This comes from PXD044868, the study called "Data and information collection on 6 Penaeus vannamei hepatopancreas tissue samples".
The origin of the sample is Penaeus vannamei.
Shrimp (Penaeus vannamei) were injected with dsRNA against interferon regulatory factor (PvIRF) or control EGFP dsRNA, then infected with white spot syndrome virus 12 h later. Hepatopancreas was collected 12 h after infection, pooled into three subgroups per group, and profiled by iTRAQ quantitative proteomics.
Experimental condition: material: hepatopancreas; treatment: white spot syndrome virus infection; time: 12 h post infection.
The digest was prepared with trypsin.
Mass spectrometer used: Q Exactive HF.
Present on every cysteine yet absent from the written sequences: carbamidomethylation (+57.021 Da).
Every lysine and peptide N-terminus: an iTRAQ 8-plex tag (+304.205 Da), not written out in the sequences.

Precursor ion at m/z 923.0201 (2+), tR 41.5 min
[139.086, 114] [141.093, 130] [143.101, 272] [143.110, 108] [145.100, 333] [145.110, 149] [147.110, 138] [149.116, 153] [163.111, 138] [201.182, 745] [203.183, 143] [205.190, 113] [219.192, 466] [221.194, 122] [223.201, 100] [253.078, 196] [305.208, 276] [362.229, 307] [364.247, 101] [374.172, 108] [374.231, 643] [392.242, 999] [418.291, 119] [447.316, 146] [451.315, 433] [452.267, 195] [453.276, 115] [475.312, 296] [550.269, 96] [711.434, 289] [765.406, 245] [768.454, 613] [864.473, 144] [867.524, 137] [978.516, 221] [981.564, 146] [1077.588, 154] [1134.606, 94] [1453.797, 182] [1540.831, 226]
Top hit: SPFEVNVGPYK - near certain
Molecular formula: C72[13C]14H133N19[15N]2O23
Theoretical neutral mass: 1844.0294 Da
Explained intensity: 40%
Bonds covered: 7 of 10
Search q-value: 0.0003
Protein's organism: Penaeus vannamei
Observed mass: 1844.026 Da
Fragment annotation: {"y1+": 451.315, "y3+": 711.434, "y4+": 768.454, "y5+": 867.524, "y6+": 981.564, "y10+": 1453.797, "b1+": 392.242, "b4+": 765.406, "b5+": 864.473, "b6+": 978.516, "b7+": 1077.588, "b8+": 1134.606, "a1+": 364.247, "int PFE": 374.172}